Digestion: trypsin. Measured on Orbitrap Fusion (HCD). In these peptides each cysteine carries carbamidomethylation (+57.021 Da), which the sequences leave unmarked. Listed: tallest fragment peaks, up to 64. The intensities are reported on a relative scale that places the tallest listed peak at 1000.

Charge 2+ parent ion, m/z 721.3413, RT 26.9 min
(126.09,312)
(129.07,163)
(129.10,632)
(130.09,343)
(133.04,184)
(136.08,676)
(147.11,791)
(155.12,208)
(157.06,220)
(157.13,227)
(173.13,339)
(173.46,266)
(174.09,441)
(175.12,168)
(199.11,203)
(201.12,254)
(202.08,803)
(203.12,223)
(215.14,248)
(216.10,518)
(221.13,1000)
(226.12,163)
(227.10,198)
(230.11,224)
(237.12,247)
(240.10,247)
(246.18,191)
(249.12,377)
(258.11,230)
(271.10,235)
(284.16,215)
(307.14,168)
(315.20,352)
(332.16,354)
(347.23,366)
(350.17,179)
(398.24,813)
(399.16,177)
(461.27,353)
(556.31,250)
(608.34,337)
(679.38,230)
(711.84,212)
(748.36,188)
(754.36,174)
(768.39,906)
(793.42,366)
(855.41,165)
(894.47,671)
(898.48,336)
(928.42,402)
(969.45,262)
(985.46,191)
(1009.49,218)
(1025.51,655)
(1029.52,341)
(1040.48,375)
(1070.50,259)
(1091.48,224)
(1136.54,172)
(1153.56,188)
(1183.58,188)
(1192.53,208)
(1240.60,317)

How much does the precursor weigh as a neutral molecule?
From (m/z − 1.00728) × 2 we get 1440.668 Da.

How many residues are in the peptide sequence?
13 amino acid residues.

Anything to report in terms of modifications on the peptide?
No modification to report.

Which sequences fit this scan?
NSSQMTNAFNTVK, high, 99%

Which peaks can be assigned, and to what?
129.10 = y1-18, 130.09 = y1-17, 147.11 = y1, 174.09 = a2, 202.08 = b2, 246.18 = y2, 271.10 = b3-18, 347.23 = y3, 399.16 = b4-18, 461.27 = y4, 608.34 = y5, 679.38 = y6, 793.42 = y7, 894.47 = y8, 1025.51 = y9, 1136.54 = y10-17, 1153.56 = y10, 1240.60 = y11